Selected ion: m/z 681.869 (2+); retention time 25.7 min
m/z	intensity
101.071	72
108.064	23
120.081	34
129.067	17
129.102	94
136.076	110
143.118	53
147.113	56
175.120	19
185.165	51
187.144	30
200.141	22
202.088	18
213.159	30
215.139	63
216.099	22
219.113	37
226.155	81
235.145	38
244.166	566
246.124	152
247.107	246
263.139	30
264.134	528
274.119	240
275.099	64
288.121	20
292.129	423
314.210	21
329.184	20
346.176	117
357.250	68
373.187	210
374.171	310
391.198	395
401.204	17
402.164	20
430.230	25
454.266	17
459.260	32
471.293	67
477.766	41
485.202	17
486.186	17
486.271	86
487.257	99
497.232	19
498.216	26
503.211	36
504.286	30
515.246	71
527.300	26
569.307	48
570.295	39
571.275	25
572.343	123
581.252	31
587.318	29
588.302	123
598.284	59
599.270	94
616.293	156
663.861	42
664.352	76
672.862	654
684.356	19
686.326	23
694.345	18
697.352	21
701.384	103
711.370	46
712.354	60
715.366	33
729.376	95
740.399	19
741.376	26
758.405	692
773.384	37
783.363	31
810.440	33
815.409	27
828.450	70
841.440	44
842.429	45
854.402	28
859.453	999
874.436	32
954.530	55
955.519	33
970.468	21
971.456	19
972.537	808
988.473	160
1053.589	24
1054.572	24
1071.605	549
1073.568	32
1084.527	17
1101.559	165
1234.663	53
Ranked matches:
1) QYVLTGETNLPK, very high, 99%
Formula: C61H99N15O20; Share of listed intensity explained: 81%; Backbone bonds with an ion: 11 of 11; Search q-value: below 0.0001; Source protein: NLP/P60 protein (Celly_1309, F0RH96); Protein's organism: Cellulophaga lytica; Observed mass: 1361.723 Da; Order not fixed by the main ion series: none
Assignments: {"y8": 859.453, "y9": 972.537, "y7": 758.405, "prec-H2O++": 672.862, "y2": 244.166, "y10": 1071.605, "a2": 264.134, "b2": 292.129, "b3": 391.198, "b3-NH3": 374.171, "b2-H2O": 274.119, "b3-H2O": 373.187, "b10-H2O": 1101.559, "b9-H2O": 988.473, "y5": 572.343, "b5-NH3": 588.302, "imm Y": 136.076, "y6": 701.384, "b4-NH3": 487.257, "y1-H2O": 129.102, "b4-H2O": 486.271, "y2-H2O": 226.155, "a1": 101.071, "y3": 357.250, "y4": 471.293, "b2-NH3": 275.099, "internal-LT": 215.139, "y1": 147.113, "y9-H2O": 954.530, "y11": 1234.663, "internal-VL-CO": 185.165, "y8-NH3": 842.429, "y8-H2O": 841.440, "y9-H2O++": 477.766, "internal-YV-CO": 235.145, "b7-H2O": 773.384, "y9-NH3": 955.519, "b8-H2O": 874.436, "internal-LT-CO": 187.144, "b4": 504.286, "internal-YV": 263.139, "internal-VL": 213.159, "b5-H2O": 587.318, "y10-H2O++": 527.300, "y7-NH3": 741.376, "y8++": 430.230, "y10-H2O": 1053.589, "y10-NH3": 1054.572, "internal-TN": 216.099, "internal-VLT": 314.210, "internal-GETN": 402.164, "internal-TNL": 329.184, "internal-TGE": 288.121, "y7-H2O": 740.399, "y6-NH3": 684.356, "y4-NH3": 454.266, "internal-LTGE": 401.204}

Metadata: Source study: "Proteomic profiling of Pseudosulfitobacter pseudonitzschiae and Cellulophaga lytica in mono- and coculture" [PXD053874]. The study's record names Cellulophaga lytica and Pseudosulfitobacter pseudonitzschiae. Cleavage enzyme: trypsin. Mass spectrometer: Orbitrap Exploris 480. Fragmentation method: HCD.